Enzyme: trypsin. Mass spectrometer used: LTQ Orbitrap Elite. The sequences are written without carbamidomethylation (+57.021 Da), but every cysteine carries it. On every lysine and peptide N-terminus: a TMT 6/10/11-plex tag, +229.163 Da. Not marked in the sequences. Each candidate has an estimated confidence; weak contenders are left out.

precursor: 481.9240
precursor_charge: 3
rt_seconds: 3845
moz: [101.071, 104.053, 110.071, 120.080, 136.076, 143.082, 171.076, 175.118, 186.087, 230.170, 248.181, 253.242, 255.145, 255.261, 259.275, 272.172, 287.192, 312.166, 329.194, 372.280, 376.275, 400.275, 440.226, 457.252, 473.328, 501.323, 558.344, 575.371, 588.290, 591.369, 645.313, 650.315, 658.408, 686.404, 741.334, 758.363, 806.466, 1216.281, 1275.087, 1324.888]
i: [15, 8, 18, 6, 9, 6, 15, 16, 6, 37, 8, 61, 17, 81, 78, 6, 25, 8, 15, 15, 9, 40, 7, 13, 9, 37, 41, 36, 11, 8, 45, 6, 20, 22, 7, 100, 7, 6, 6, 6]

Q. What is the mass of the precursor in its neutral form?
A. Applying (m/z − 1.00728) × 3 yields 1442.750 Da.

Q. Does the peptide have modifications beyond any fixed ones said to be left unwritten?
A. Yes. Reportable: oxidation on P6.

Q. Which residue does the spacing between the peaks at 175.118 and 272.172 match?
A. Gap 97.054: proline (P), residue mass 97.053.

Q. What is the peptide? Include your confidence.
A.
1) GLTGQP[Oxidation]GMQGPR (prob. 0.90)
2) GLTGQPGM[Oxidation]QGPR (prob. 0.10)

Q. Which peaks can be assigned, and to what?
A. 758.363 = y7, 645.313 = y6, 558.344 = b4, 400.275 = b2, 230.170 = cleaved tag, 501.323 = b3, 287.192 = b1, 686.404 = b5, 658.408 = a5, 255.145 = y2-NH3, 175.118 = y1, 372.280 = a2, 171.076 = internal-P[Oxidation]G, 329.194 = y3, 101.071 = Q immonium, 457.252 = y4, 588.290 = y5, 473.328 = a3, 312.166 = y3-NH3, 104.053 = M immonium, 440.226 = y4-NH3, 741.334 = y7-NH3, 143.082 = internal-P[Oxidation]G-CO, 186.087 = internal-GQ, 272.172 = y2